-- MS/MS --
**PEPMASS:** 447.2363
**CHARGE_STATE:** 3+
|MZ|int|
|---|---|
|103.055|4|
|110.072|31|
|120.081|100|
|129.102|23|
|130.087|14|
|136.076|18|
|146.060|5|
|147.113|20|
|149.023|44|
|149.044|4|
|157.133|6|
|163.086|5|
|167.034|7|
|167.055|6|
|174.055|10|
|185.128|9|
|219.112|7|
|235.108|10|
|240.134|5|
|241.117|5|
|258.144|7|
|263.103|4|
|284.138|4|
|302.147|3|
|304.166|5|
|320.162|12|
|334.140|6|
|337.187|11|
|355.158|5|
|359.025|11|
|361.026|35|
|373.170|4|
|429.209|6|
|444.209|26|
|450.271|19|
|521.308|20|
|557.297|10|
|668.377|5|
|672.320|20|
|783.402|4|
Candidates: {"KEDALDFALW(kyn)K": "90%"}
Modified residues: oxidation to kynurenine on W10 | Molecular formula: C62H94N14O19 | Theoretical neutral mass: 1338.6820 Da | Precursor mass error: +3.8 ppm | Share of listed intensity explained: 65% | Backbone bonds with an ion: 9 of 10 | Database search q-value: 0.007 | From protein: Cysteine--tRNA ligase (cysS, Q06752) | Protein's organism: Bacillus subtilis
Ions assigned: 120.081: F immonium | 444.209: b4 | 129.102: y1-H2O | 147.113: y1 | 672.320: b6 | 521.308: y4 | 450.271: y3 | 130.087: y1-NH3 | 320.162: y2-NH3 | 337.187: y2 | 557.297: b5 | 235.108: int. DF-CO | 185.128: int. AL | 219.112: int. FA | 258.144: b2 | 157.133: int. AL-CO | 334.140: int. DFA | 240.134: b2-H2O | 241.117: b2-NH3 | 355.158: b3-H2O | 668.377: y5 | 304.166: int. LW(kyn) | 263.103: int. DF | 373.170: b3 | 783.402: y6

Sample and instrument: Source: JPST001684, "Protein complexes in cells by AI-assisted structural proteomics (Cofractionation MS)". The origin of the sample is Bacillus subtilis subsp. subtilis str. 168. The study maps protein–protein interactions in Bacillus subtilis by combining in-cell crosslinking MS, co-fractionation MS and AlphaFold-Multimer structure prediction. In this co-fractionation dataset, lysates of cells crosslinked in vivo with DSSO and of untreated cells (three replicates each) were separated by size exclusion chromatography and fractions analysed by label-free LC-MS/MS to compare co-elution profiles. Sample details: strain: 168. The digestion used trypsin. Instrument for these spectra: Q Exactive.